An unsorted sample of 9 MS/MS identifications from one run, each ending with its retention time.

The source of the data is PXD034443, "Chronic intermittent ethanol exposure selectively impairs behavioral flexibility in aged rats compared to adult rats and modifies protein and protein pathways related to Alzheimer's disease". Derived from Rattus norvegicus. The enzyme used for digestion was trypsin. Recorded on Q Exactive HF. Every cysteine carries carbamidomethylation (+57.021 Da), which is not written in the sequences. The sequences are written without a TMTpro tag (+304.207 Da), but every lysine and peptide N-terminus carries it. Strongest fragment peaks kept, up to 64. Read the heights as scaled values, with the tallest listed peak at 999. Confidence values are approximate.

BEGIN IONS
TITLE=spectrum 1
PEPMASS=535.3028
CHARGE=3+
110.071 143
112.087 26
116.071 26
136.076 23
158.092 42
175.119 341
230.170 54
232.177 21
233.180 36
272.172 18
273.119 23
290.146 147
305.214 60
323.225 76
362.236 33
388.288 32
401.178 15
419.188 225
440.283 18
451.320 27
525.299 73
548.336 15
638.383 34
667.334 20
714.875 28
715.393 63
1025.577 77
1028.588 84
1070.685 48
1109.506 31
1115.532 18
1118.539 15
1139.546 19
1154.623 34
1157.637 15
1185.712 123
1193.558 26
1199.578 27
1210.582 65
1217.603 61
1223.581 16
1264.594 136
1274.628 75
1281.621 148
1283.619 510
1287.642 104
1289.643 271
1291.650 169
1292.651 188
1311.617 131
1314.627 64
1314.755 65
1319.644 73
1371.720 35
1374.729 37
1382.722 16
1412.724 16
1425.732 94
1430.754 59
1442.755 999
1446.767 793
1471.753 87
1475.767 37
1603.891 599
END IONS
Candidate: GYLKDEDR (secure)
Identified fragments:
112.087 R-NH3 immonium
136.076 Y immonium
158.092 y1-NH3
175.119 y1
273.119 y2-NH3
290.146 y2
305.214 tag ion
362.236 b1
401.178 y3-H2O
419.188 y3
525.299 b2
638.383 b3
715.393 b7++
1070.685 b4
1185.712 b5
1314.755 b6
1603.891 prec
Eluted at 33.3 min

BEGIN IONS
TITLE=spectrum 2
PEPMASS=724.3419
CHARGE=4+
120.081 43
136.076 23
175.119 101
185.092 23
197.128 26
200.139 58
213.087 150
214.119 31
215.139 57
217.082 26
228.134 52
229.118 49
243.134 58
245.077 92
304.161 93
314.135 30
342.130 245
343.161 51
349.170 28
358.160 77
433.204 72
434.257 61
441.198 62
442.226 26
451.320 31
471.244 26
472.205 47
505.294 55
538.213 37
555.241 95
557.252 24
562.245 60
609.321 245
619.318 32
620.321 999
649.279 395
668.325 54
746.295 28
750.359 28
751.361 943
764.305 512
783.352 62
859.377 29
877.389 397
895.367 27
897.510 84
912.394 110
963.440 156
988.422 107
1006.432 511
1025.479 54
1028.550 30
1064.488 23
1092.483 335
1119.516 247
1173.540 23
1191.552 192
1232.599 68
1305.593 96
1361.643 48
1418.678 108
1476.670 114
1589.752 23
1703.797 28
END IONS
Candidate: EADMPDEVNIDELLELDSEEER (secure)
Identified fragments:
175.119 y1
185.092 internal PD-CO
200.139 internal NI-CO
213.087 internal PD
214.119 internal VN
215.139 internal EL-CO
217.082 internal SE
228.134 internal NI
229.118 internal EV
243.134 internal EL
245.077 internal DE
304.161 y2
342.130 internal PDE
343.161 internal EVN
358.160 internal IDE
433.204 y3
434.257 b1
441.198 internal PDEV
442.226 internal VNID
471.244 internal IDEL
472.205 internal NIDE
505.294 b2
555.241 internal PDEVN
562.245 y4
620.321 b3
649.279 y5
668.325 internal PDEVNI
746.295 y6-H2O
751.361 b4
764.305 y6
859.377 y7-H2O
877.389 y7
963.440 b6
988.422 y8-H2O
1006.432 y8
1064.488 a7
1092.483 b7
1119.516 y9
1173.540 b8-H2O
1191.552 b8
1232.599 y10
1305.593 b9
1361.643 y11
1418.678 b10
1476.670 y12
1589.752 y13
1703.797 y14
Eluted at 96.6 min

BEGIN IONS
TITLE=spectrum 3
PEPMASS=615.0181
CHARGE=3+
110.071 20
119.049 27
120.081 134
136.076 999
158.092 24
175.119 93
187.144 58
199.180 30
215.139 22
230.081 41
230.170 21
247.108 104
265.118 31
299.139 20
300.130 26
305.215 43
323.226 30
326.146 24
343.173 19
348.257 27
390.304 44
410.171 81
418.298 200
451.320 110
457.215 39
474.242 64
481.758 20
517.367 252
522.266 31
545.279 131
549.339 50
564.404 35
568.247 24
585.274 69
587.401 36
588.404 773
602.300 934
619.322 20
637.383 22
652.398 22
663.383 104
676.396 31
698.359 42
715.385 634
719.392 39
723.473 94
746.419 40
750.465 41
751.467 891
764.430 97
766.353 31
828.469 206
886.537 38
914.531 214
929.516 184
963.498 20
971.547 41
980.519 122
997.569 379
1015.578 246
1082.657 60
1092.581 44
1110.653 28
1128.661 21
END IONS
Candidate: LVAYYTLIGANGQR (secure)
Identified fragments:
136.076 Y immonium
158.092 y1-NH3
175.119 y1
187.144 internal TL-CO
215.139 internal TL
247.108 internal YT-H2O
265.118 internal YT
300.130 internal NGQ
305.215 tag ion
343.173 y3-NH3
390.304 a1
418.298 b1
457.215 y4-NH3
474.242 y4
517.367 b2
545.279 y5
585.274 y6-NH3
588.404 b3
602.300 y6
619.322 y11-H2O++
698.359 y7-NH3
715.385 y7
723.473 a4
751.467 b4
828.469 y8
886.537 a5
914.531 b5
929.516 y9
997.569 b6-H2O
1015.578 b6
1092.581 y10
1110.653 b7-H2O
1128.661 b7
Eluted at 83.6 min

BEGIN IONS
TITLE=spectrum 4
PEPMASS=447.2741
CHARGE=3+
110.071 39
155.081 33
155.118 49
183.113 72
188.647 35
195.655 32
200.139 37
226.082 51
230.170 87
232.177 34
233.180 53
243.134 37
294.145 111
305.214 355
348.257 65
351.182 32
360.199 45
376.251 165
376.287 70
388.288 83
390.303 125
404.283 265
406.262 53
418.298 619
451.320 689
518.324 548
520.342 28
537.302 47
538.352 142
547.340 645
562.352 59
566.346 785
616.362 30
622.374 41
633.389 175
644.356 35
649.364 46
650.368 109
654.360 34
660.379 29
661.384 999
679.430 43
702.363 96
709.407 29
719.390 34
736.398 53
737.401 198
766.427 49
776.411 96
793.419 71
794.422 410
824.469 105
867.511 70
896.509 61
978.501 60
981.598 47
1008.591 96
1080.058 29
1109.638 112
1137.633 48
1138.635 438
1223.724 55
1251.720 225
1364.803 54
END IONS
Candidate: LEGGLDK (probable)
Identified fragments:
305.214 tag ion
390.303 a1
418.298 b1
451.320 y1
547.340 b2
566.346 y2
633.389 a4
661.384 b4
679.430 y3
Eluted at 51.7 min

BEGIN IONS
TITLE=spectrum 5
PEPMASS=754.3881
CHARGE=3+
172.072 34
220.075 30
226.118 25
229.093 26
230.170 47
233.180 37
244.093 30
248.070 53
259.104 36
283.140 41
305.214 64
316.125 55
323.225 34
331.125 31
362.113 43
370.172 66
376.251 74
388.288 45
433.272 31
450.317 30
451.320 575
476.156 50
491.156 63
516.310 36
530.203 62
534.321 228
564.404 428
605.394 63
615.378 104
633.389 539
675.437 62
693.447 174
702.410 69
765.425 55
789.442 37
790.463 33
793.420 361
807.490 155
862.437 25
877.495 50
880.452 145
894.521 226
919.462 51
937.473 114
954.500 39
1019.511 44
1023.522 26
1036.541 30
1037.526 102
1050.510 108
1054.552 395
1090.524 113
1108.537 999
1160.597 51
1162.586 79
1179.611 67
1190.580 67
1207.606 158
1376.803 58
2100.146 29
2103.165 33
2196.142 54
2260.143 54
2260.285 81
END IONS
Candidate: AGTVCSGNGVCSNELK (secure)
Identified fragments:
172.072 internal GN
220.075 internal CS-CO
229.093 internal GNG
244.093 internal NE
248.070 internal CS
259.104 internal SGN
305.214 tag ion
316.125 internal SGNG
331.125 internal SNE
362.113 internal CSN
376.251 b1
433.272 b2
451.320 y1
491.156 internal CSNE
516.310 b3-H2O
534.321 b3
564.404 y2
605.394 a4
615.378 b4-H2O
633.389 b4
675.437 y3-H2O
693.447 y3
765.425 a5
790.463 y4-NH3
793.420 b5
807.490 y4
862.437 b6-H2O
877.495 y5-NH3
880.452 b6
894.521 y5
919.462 b7-H2O
937.473 b7
1036.541 y6-H2O
1037.526 y6-NH3
1054.552 y6
1090.524 b9-H2O
1108.537 b9
1179.611 a10
1190.580 b10-NH3
1207.606 b10
Eluted at 47.2 min

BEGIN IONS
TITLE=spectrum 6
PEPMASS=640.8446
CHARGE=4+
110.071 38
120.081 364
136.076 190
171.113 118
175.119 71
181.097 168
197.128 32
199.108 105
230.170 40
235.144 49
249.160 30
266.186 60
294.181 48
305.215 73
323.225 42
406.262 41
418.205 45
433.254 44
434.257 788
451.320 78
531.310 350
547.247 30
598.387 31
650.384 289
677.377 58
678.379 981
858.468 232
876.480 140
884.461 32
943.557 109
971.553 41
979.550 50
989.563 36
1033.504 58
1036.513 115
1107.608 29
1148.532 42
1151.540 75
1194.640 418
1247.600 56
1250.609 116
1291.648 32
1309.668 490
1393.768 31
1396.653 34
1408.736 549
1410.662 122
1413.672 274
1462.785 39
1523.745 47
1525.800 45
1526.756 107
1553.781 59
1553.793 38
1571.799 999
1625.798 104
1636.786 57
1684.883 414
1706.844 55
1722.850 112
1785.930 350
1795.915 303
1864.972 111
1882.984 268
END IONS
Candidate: EPFPTIYVDSQKENER (secure)
Identified fragments:
120.081 F immonium
136.076 Y immonium
171.113 internal PT-CO
175.119 y1
181.097 internal PT-H2O
199.108 internal PT
305.215 tag ion
406.262 a1
418.205 y3
434.257 b1
531.310 b2
547.247 y4
650.384 a3
678.379 b3
858.468 b5-H2O
876.480 b5
884.461 y12-H2O++
971.553 b6-H2O
979.550 y5
989.563 b6
1107.608 y6
1194.640 y7
1291.648 y8-H2O
1309.668 y8
1408.736 y9
1553.793 y10-H2O
1571.799 y10
1684.883 y11
1785.930 y12
1864.972 y13-H2O
1882.984 y13
Eluted at 64.1 min

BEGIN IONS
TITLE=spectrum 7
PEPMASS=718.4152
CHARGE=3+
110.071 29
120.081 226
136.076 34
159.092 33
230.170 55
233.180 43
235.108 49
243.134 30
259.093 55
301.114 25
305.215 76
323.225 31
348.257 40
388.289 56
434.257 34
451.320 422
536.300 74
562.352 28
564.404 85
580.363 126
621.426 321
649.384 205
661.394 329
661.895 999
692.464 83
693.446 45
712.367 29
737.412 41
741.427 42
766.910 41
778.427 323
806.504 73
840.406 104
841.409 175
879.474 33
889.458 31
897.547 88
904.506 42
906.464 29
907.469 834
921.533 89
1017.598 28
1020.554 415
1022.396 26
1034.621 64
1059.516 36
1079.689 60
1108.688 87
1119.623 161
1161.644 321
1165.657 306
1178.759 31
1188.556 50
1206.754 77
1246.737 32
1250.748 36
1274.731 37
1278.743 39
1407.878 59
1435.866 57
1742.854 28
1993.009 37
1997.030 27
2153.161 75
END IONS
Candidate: SGSLEELVLDNAGLK (secure)
Identified fragments:
243.134 internal LE
259.093 internal EE
301.114 internal DNA
305.215 tag ion
451.320 y1
536.300 b3
564.404 y2
621.426 y3
649.384 b4
692.464 y4
778.427 b5
806.504 y5
879.474 a6
889.458 b6-H2O
904.506 y6-NH3
907.469 b6
921.533 y6
1017.598 y7-NH3
1020.554 b7
1034.621 y7
1119.623 b8
Eluted at 91.6 min

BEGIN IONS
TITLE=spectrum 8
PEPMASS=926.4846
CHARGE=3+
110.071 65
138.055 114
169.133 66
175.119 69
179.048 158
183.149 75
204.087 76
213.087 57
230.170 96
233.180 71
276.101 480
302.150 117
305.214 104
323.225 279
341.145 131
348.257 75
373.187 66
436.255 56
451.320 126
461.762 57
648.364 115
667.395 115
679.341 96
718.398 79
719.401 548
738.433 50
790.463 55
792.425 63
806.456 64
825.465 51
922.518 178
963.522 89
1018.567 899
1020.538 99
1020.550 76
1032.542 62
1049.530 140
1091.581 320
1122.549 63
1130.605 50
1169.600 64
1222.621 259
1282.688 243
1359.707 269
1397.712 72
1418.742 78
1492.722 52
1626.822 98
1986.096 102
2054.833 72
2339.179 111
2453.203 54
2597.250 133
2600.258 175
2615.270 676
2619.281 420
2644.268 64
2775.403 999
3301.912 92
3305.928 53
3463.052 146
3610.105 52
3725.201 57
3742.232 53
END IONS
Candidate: QSGAAPFGAMPVPDQPPSASEK (secure)
Identified fragments:
302.150 internal PFG
305.214 tag ion
341.145 internal PDQ
373.187 internal APFG
451.320 y1
461.762 y6++
648.364 b4
667.395 y3
719.401 b5
738.433 y4
825.465 y5
922.518 y6
963.522 b7
1020.538 b8
1091.581 b9
1130.605 y8-NH3
1222.621 b10
1359.707 y10
1418.742 b12
Eluted at 72.0 min

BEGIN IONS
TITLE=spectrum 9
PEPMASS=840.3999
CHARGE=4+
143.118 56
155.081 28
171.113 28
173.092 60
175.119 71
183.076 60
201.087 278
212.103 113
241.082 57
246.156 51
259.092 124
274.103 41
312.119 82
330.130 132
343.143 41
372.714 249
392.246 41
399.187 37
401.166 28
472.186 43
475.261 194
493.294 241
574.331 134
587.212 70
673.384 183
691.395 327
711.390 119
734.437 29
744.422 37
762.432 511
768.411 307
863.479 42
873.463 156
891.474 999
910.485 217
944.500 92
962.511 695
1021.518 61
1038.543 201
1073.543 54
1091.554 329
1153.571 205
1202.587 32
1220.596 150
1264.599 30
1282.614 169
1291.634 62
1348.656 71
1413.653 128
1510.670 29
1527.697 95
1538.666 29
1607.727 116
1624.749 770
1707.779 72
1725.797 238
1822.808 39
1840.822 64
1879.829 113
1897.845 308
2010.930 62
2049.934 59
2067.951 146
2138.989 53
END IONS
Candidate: STPTAEAEEAGIGDTPNMEDQAAGHVTQAR (secure)
Identified fragments:
143.118 internal GI-CO
155.081 internal TA-H2O
171.113 internal GI
173.092 internal TA
175.119 y1
183.076 internal AE-H2O
201.087 internal AE
212.103 internal PN
241.082 internal EE-H2O
246.156 y2
259.092 internal EE
274.103 internal GDT
312.119 internal EAE-H2O
330.130 internal EAE
343.143 internal PNM
392.246 b1
399.187 internal PTAE
401.166 internal AEAE
472.186 internal PNME
475.261 y4
493.294 b2
574.331 y5
587.212 internal PNMED
673.384 b4-H2O
691.395 b4
711.390 y6
734.437 a5
744.422 b5-H2O
762.432 b5
768.411 y7
863.479 a6
873.463 b6-H2O
891.474 b6
910.485 y9
944.500 b7-H2O
962.511 b7
1021.518 y10-NH3
1038.543 y10
1073.543 b8-H2O
1091.554 b8
1153.571 y11
1202.587 b9-H2O
1220.596 b9
1264.599 y12-H2O
1282.614 y12
1291.634 b10
1348.656 b11
1413.653 y13
1510.670 y14-NH3
1527.697 y14
1607.727 y15-NH3
1624.749 y15
1707.779 y16-H2O
1725.797 y16
1822.808 y17-H2O
1840.822 y17
1879.829 y18-H2O
1897.845 y18
2010.930 y19
2049.934 y20-H2O
2067.951 y20
2138.989 y21
Eluted at 51.1 min